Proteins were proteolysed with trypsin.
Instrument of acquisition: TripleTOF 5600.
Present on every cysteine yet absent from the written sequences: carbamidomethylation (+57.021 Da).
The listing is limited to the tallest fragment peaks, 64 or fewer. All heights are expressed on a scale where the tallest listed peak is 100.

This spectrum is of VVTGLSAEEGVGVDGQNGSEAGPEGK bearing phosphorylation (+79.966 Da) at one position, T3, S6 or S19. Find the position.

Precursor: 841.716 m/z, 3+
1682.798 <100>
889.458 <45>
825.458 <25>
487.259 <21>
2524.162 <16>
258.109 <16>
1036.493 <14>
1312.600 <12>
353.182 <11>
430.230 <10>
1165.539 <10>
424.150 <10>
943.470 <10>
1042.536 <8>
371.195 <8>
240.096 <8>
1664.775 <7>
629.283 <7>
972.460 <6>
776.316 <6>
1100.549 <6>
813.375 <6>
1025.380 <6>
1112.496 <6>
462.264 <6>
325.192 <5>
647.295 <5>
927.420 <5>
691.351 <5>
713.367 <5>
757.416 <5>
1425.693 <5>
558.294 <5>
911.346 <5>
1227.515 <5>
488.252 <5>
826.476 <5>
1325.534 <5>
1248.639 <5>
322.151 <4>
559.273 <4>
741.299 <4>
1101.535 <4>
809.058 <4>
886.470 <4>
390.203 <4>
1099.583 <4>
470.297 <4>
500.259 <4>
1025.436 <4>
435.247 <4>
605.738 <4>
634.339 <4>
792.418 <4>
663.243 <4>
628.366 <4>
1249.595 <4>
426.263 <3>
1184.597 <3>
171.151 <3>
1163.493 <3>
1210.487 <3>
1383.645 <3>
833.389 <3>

The observation of b10 at 943.470, y10 at 1025.380 and b11 at 1042.536 is consistent with S19 and inconsistent with S6. b10 at 943.470, y10 at 1025.380 and b11 at 1042.536: consistent with S19, not with T3. It sits on S19: VVTGLSAEEGVGVDGQNGS[Phospho]EAGPEGK.

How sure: confident
Fragment annotation: [(430.23, "y4"), (487.26, "y5"), (558.29, "y6"), (911.35, "y9"), (1025.38, "y10"), (1210.49, "y12"), (605.74, "y12++"), (663.24, "y13++"), (741.30, "y15++"), (470.30, "b5"), (628.37, "b7"), (757.42, "b8"), (943.47, "b10"), (1042.54, "b11"), (1099.58, "b12"), (813.38, "y9-H3PO4"), (927.42, "y10-H3PO4"), (1112.50, "y12-H3PO4"), (1227.52, "y13-H3PO4"), (171.15, "a2"), (809.06, "parent-H3PO4+++"), (240.10, "internal EAG-H2O"), (258.11, "internal EAG"), (371.20, "internal VGVD")]